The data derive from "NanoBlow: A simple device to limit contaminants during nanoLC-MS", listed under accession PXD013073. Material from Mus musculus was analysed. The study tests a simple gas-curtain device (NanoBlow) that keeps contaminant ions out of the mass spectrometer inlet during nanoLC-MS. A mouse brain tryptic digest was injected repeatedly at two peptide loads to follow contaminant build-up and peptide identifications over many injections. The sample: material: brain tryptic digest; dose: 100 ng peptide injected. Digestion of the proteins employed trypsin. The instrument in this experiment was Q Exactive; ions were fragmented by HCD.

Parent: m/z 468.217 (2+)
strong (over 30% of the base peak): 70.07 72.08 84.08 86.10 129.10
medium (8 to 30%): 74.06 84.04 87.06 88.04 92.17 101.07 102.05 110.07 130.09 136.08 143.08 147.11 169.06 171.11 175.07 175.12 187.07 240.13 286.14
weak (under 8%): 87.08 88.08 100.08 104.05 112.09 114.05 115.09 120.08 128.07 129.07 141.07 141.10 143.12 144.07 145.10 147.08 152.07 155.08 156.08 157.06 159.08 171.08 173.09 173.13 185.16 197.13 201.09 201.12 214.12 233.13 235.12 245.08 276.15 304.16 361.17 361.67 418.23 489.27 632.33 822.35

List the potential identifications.
#1 LGDAQEM(ox)R (very high)

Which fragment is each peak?
m/z 84.04: imm E-H2O
m/z 86.10: imm L/I
m/z 88.04: imm D
m/z 101.07: imm Q
m/z 102.05: imm E
m/z 104.05: imm M
m/z 112.09: imm R-NH3
m/z 143.12: a2
m/z 171.11: b2
m/z 175.12: y1
m/z 286.14: b3
m/z 822.35: y7

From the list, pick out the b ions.
b2 and b3.